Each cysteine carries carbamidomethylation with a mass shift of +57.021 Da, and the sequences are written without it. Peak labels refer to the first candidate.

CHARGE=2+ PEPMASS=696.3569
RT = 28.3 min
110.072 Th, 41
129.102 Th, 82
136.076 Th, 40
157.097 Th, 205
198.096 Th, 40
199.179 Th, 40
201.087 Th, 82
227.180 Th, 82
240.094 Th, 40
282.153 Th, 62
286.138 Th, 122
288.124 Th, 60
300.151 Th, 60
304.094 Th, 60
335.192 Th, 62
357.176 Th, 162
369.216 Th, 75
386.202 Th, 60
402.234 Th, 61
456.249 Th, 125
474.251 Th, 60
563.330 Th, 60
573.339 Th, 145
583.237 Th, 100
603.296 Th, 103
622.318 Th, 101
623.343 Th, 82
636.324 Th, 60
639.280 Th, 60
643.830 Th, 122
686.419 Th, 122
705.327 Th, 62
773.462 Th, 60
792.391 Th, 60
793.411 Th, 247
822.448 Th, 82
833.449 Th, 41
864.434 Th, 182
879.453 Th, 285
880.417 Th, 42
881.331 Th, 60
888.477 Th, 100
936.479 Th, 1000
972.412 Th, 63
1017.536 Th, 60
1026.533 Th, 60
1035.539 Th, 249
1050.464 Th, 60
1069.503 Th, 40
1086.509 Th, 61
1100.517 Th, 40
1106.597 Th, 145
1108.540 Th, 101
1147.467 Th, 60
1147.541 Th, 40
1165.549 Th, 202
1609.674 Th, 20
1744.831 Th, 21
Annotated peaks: 622.318 is y6, 822.448 is y8, 879.453 is y9, 936.479 is y10, 1035.539 is y11, 1106.597 is y12, 157.097 is b2, 286.138 is b3, 357.176 is b4, 456.249 is b5, 1017.536 is y11-H2O, 129.102 is a2, 201.087 is int EA
Best candidate: GVEAVGGSLSVSSSR - 99%
Share of listed intensity explained: 45% | Bond coverage: 7 of 14

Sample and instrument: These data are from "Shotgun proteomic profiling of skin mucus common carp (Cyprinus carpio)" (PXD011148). The analysed material came from Cyprinus carpio. Experimental condition: material: skin mucus; treatment: Ichthyophthirius multifiliis exposure by cohabitation; time: 9 days post-exposure; group: exposed 9 days. Peptides were generated by digestion with trypsin. Measured on TripleTOF 5600.